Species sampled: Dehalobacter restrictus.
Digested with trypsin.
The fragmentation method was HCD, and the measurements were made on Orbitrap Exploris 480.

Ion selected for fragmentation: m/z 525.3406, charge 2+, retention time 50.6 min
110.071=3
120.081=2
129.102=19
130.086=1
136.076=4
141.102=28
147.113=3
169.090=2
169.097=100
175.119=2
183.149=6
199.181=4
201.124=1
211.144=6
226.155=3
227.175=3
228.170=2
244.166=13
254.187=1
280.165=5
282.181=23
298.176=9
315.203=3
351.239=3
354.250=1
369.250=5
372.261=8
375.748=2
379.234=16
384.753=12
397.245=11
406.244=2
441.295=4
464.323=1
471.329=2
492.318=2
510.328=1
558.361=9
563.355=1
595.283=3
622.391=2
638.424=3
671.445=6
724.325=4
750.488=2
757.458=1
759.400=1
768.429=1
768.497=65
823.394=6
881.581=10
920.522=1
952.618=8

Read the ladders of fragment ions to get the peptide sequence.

The precursor has m/z 525.3406 and charge 2+, which gives a neutral mass of 1048.667 Da.

From a start of water plus a proton (19.018), the y ions read from the C-terminal end:
y1 147.113: +128.095 = K
y2 244.166: +97.053 = P
y3 372.261: +128.095 = K
y4 471.329: +99.068 = V
y5 558.361: +87.032 = S
y6 671.445: +113.084 = L/I
y7 768.497: +97.052 = P
y8 881.581: +113.084 = L/I
y9 952.618: +71.037 = A
Subtracting the last y ion from MH+: 97.06 = P

b-ion ladder, read starting at the N-terminus, from a single proton (1.007):
b2 169.097: +168.090 = possibly A + P
b3 282.181: +113.084 = L/I
b4 379.234: +97.053 = P
b5 492.318: +113.084 = L/I

We match the spectrum to PALPLSVKPK, calculated mass 1048.664 Da. The ladders do not distinguish L from I.

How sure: 99%
Peak assignments: y(1)-H2O (129.102), y(1)-NH3 (130.086), a(2) (141.102), y(1) (147.113), b(2) (169.097), internal LP-CO (183.149), internal LS (201.124), internal LP (211.144), y(2)-H2O (226.155), internal VK (228.170), y(2) (244.166), a(3) (254.187), internal PLS-H2O (280.165), b(3) (282.181), internal PLS (298.176), internal SVK (315.203), a(4) (351.239), y(3)-H2O (354.250), y(3) (372.261), y(7)-H2O++ (375.748), b(4) (379.234), y(7)++ (384.753), internal PLSV (397.245), y(8)++ (441.295), a(5) (464.323), y(4) (471.329), b(5) (492.318), y(5) (558.361), internal PLSVKP (622.391), y(6) (671.445), y(7)-H2O (750.488), y(7) (768.497), y(8) (881.581), y(9) (952.618)